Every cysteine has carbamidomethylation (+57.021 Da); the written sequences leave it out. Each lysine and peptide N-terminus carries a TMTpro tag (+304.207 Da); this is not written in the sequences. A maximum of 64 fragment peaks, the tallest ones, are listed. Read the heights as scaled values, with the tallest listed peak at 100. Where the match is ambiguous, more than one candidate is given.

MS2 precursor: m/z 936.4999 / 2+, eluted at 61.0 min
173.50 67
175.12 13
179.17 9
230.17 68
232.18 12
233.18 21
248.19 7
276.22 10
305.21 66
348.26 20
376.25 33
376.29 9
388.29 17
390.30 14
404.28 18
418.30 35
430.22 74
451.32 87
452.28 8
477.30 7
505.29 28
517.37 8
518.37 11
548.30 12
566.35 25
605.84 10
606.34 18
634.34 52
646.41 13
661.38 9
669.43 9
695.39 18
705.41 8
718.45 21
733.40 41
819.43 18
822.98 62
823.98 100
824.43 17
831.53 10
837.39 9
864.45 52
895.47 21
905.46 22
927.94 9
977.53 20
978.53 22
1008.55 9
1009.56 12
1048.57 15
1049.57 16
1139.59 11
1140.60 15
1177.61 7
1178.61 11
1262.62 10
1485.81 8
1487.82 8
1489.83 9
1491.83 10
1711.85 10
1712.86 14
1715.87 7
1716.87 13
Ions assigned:
y1+ +K 451.32
y2+ +D 566.35
y3+ +E 695.39
y4+ +E 824.43
y5+ +A 895.47
y6+ +L 1008.55
y7+ +M 1139.59
b1+ +A 376.25
b2+ +E 505.29
b3+ +E 634.34
b4+ +V 733.40
b5+ +M 864.45
b6+ +L 977.53
b7+ +A 1048.57
b8+ +E 1177.61
a1+ 348.26
a2+ 477.30
a3+ 606.34
a4+ 705.41
tag ion 305.21
b6+ M+1 978.53
b7+ M+1 1049.57
y7+ M+1 1140.60
Assignment: AEEVMLAEEDK
Match probability: 0.99
Elemental formula: C68[13C]14H136N14[15N]4O28S
Share of listed intensity explained: 43%
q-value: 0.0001
Residues the ladder does not order: none

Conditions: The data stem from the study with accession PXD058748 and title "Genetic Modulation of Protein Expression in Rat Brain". The sample originates from Rattus norvegicus. Sample details: material: whole brain. Digestion protease: trypsin. Fragmentation by HCD; spectra measured on Orbitrap Fusion.